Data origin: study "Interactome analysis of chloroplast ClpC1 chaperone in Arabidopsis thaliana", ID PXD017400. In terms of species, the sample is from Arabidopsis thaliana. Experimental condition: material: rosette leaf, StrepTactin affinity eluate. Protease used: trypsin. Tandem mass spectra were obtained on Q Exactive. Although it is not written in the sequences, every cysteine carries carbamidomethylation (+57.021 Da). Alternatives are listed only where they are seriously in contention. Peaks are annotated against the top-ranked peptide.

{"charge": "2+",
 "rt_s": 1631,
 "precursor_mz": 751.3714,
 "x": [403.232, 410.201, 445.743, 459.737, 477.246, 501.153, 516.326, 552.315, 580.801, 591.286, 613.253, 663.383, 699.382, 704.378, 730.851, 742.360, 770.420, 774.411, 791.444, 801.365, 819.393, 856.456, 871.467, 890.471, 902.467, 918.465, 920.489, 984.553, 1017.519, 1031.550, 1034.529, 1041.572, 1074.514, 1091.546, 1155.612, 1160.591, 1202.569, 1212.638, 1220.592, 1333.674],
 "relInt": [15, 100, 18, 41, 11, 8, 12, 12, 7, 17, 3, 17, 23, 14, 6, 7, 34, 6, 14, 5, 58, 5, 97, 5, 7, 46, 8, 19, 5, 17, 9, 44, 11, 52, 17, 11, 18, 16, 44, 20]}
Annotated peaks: 552.315: y4, 699.382: y5 +F, 770.420: y6 +A, 871.467: y7 +T, 984.553: y8 +L, 1041.572: y9 +G, 1155.612: y10 +N, 1212.638: y11 +G, 501.153: b6-NH3, 613.253: b7-H2O, 742.360: parent-H2O²⁺
Leading candidate: SDSGNGLTAFTYLR
Conf.: secure
Modified residues: none
Monoisotopic mass: 1500.7209 Da
Intensity explained: 32%
Measured neutral mass: 1500.728 Da
Order taken from the database: S1-S3, T11-R14